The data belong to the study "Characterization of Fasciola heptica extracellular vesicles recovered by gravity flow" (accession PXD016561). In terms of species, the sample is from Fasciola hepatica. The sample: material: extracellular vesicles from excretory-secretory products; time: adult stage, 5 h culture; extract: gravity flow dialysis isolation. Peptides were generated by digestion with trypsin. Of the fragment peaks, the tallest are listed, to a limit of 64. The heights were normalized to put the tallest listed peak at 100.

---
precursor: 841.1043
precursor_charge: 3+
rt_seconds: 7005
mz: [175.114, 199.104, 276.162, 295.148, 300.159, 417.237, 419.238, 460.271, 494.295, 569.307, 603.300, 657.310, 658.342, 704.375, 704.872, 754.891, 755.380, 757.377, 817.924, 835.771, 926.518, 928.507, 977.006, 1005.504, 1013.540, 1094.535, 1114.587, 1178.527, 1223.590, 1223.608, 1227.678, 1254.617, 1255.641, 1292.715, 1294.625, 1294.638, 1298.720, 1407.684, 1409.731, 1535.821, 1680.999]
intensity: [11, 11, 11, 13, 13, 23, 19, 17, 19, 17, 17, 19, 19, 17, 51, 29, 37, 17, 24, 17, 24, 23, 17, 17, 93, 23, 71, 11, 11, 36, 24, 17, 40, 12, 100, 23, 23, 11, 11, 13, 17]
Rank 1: SIHRVPSSETEALTSGLVSFFEK
Conf.: uncertain, 60%
Close rivals: n/a
Labelled peaks:
- y2, 276.162
- y8, 926.518
- y9, 1013.540
- y10, 1114.587
- y11, 1227.678
- y12, 1298.720
- b4, 494.295
- b11, 1223.608
- b12, 1294.638
- b13++, 704.375
- b14++, 754.891
- y13-H2O, 1409.731
- y19-H2O++, 1005.504
- b11-H2O++, 603.300
- b16-H2O++, 817.924